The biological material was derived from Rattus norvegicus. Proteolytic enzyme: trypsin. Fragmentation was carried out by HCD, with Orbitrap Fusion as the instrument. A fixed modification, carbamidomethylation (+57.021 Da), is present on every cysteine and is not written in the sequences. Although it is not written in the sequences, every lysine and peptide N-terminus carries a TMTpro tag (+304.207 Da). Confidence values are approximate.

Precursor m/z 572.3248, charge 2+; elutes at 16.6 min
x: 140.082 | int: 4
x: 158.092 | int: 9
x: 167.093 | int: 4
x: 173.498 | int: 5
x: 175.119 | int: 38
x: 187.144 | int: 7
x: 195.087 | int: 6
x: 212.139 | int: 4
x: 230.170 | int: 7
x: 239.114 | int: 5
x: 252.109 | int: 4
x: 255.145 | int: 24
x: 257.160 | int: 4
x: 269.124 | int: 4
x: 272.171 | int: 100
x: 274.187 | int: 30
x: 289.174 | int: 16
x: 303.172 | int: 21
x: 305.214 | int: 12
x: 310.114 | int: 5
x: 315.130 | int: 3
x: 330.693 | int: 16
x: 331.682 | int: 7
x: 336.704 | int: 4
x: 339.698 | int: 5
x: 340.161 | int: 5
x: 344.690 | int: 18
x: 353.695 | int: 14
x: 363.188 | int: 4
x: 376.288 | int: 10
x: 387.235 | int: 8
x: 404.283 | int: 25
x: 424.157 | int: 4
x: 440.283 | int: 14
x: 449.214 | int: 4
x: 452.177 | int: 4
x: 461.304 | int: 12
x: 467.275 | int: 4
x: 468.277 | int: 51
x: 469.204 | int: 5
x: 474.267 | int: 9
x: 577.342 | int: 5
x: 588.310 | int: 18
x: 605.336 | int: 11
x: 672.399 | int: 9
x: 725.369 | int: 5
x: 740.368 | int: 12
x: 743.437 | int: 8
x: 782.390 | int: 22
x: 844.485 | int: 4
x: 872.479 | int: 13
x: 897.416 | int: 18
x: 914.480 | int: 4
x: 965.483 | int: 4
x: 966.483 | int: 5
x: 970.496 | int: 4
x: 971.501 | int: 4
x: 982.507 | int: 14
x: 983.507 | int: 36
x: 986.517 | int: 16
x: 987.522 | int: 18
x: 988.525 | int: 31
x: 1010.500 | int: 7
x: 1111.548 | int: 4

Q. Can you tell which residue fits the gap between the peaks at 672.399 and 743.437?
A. A residue mass of 71.037, that of alanine (A), matches the observed gap of 71.038.

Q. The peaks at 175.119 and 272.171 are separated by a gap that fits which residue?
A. Taking the difference yields 97.052, in agreement with proline (P), residue mass 97.053.

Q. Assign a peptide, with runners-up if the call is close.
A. VGPNAEPR
Assignment confidence: 0.99

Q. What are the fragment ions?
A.
y2 272.171
y1 175.119
b1 404.283
y2-NH3 255.145
b6 872.479
intact tag 305.214
y7 740.368
b2 461.304
a1 376.288
b4 672.399
y1-NH3 158.092
b5 743.437
int(GPNA) 340.161
a6 844.485
int(GPN) 269.124
int(NAE) 315.130

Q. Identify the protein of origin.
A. RAB11-binding protein RELCH (Relch, A0A8I5ZRA1), residues 1083 to 1090.

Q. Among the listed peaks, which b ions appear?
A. b1, b2, b4, b5 and b6.